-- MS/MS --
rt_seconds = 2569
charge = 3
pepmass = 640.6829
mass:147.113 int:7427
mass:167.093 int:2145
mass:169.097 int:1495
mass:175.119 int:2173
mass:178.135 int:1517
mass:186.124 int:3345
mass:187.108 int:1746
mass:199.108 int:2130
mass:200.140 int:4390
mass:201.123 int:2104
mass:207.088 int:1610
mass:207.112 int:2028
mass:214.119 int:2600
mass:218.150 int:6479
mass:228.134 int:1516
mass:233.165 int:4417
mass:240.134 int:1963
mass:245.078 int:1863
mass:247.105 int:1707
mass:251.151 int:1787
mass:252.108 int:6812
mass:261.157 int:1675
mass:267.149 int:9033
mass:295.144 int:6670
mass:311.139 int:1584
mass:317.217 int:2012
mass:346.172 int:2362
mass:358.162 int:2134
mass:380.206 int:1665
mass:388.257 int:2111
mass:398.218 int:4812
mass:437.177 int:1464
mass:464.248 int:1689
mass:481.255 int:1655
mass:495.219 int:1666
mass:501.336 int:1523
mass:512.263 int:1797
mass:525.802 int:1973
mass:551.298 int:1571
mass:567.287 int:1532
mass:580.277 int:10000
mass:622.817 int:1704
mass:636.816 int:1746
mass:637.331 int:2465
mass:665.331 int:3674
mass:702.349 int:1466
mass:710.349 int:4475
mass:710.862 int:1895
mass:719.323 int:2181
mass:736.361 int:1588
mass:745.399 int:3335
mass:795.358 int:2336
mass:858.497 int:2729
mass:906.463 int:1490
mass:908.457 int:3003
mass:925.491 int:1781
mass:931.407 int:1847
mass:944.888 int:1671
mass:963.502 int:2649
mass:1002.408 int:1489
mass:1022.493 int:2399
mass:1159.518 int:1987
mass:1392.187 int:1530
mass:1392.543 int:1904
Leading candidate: FIHNLGSVGHIEDIAVAK
Reliability: near certain, 99%
Modified residues: none
Chemical formula: C87H138N24O25
Theoretical neutral mass: 1919.0265 Da
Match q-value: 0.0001
Residues the ladder does not order: F1-I2, L5-G9, E12-D13
Identified fragments:
147.113  y1
200.140  y2-H2O
201.123  y2-NH3
218.150  y2
233.165  a2
261.157  b2
317.217  y3
358.162  internal IED
380.206  b3-H2O
388.257  y4
398.218  b3
495.219  internal HIED
501.336  y5
512.263  b4
665.331  b6-NH3
710.349  b13²⁺
745.399  y7
858.497  y8
908.457  b9-NH3
925.491  b9

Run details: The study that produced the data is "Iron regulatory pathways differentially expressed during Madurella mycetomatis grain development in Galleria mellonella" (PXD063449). The analysed material came from Madurella mycetomatis. Experimental condition: strain: MM55; material: mycelia; treatment: iron limitation; time: 7 days; medium: iron-deplete yeast nitrogen base with glucose and glutamine, pH 6.5; extract: SDS lysate, FASP tryptic digest. The protease here was trypsin. Spectra were recorded on Q Exactive using HCD fragmentation.